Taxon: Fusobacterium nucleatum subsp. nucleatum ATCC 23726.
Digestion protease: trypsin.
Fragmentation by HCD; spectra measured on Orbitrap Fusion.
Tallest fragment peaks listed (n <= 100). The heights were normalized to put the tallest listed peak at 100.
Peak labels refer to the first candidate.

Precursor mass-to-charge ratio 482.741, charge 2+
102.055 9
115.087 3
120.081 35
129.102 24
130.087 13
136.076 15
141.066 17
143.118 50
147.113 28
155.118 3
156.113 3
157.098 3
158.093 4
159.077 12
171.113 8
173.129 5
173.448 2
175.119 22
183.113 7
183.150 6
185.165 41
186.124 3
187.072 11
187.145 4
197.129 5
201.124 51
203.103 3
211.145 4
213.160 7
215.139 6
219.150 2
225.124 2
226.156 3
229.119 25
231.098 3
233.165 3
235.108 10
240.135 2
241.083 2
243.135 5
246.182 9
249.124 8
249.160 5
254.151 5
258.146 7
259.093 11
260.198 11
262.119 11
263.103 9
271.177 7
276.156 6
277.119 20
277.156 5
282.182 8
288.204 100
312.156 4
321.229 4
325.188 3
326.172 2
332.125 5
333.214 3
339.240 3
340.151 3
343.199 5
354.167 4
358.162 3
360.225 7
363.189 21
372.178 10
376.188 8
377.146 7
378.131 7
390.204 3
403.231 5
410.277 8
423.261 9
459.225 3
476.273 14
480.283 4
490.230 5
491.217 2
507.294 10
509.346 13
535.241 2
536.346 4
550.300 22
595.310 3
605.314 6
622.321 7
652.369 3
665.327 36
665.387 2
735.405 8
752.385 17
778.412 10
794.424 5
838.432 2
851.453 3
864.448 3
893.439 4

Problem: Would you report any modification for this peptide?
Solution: No, none to report.

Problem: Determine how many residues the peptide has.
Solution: Residues: 8.

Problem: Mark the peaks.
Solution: {"175.119": "y1 +R", "288.204": "y2 +I", "403.231": "y3 +D", "550.300": "y4 +F", "665.327": "y5 +D", "778.412": "y6 +I", "893.439": "y7 +D", "187.072": "b2 +AD", "158.093": "y1-NH3", "271.177": "y2-NH3", "159.077": "a2", "376.188": "internal-IDF", "378.131": "internal-DFD", "491.217": "internal-DIDF", "120.081": "imm F"}

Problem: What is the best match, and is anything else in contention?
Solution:
1) ADIDFDIR: confident

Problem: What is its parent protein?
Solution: MORN repeat protein (HMPREF0397_2086, D5RFV1), residues 20 to 27.

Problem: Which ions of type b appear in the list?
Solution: b2.

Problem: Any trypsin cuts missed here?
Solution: No.

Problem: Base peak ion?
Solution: The ion at m/z 288.204 is y2, corresponding to the last 2 residues (IR), charge 1+.